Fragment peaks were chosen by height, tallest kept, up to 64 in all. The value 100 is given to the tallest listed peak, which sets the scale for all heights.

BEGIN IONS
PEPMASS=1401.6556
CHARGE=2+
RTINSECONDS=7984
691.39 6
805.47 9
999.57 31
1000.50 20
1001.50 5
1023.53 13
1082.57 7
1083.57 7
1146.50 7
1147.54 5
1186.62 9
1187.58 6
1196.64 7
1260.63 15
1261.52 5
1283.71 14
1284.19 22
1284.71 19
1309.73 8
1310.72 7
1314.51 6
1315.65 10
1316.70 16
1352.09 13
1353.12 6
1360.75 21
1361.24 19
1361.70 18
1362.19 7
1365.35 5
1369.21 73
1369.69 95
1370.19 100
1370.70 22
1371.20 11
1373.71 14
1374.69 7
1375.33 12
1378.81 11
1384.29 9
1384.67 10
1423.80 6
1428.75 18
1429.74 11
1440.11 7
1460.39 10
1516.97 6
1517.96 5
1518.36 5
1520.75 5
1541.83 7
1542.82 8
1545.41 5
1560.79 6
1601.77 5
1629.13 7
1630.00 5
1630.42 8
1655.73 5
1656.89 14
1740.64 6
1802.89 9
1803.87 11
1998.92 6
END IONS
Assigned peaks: 999.57 y8 | 1146.50 y9 | 691.39 b3 | 805.47 b4 | 1023.53 b6 | 1186.62 b7 | 1315.65 b8 | 1428.75 b9 | 1541.83 b10 | 1656.89 b11 | 1000.50 y8 isotope | 1147.54 y9 isotope | 1187.58 b7 isotope | 1429.74 b9 isotope | 1542.82 b10 isotope
What it could be:
  [iTRAQ8plex]-EQQ[Deamidated]NAFYEILN[Deamidated]M[Oxidation]PNLNEEQR (prob. 15%)
  [iTRAQ8plex]-EQ[Deamidated]QNAFYEILN[Deamidated]M[Oxidation]PNLNEEQR (prob. 15%)
  [iTRAQ8plex]-EQQ[Deamidated]NAFYEILNM[Oxidation]PNLN[Deamidated]EEQR (prob. 5%)
  [iTRAQ8plex]-EQQ[Deamidated]NAFYEILNM[Oxidation]PNLNEEQR at M+1 (prob. 5%)
Measured neutral mass: 2801.297 Da

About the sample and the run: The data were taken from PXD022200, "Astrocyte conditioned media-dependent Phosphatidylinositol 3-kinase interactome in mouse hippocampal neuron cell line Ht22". Sample: Mus musculus. Conditions of this sample: strain: Ht22; material: cells; extract: PI3K p85 immunoprecipitate; mixed channels: astrocyte conditioned media x3, cell-free media x3, blocking-peptide negative control. Digestion enzyme: trypsin. Instrument: Orbitrap Fusion (fragmentation by CID). Fragments were measured at unit resolution, so match them within 0.5 m/z.